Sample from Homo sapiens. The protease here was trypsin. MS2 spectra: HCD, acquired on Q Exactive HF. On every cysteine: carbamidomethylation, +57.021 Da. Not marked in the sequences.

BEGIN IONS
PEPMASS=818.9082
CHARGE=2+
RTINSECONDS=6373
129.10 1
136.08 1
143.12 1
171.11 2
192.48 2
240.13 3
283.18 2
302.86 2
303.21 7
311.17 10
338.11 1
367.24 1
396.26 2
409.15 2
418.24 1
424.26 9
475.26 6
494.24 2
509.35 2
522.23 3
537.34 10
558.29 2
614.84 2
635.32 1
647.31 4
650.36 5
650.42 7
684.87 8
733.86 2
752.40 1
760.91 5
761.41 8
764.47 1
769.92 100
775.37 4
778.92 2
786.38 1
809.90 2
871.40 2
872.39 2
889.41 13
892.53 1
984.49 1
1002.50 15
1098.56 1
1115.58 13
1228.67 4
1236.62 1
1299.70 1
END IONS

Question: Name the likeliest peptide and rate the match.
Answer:
* GIS(+79.97)ALLLNQGDGDRK - near certain, 99%

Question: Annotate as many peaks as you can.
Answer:
769.92	parent-H3PO4++
1002.50	y9
889.41	y8
1115.58	y10
537.34	b6-H3PO4
311.17	b4-H3PO4
424.26	b5-H3PO4
684.87	y13-H3PO4++
303.21	y2
650.42	b7-H3PO4
475.26	y4
650.36	y12++
1228.67	y11
775.37	y7
647.31	y6
240.13	b3-H3PO4
522.23	b5
494.24	a5
733.86	y13++
614.84	y11++
409.15	b4
809.90	parent-H2O++
558.29	y10++
171.11	b2
872.39	y8-NH3
871.40	y8-H2O
635.32	b6
418.24	y3
143.12	a2
764.47	b8-H3PO4
1098.56	y10-NH3
984.49	y9-H2O
892.53	b9-H3PO4
1236.62	b13-H3PO4
338.11	b3
1299.70	y12
129.10	y1-H2O

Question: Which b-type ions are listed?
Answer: b2, b3, b4, b5 and b6.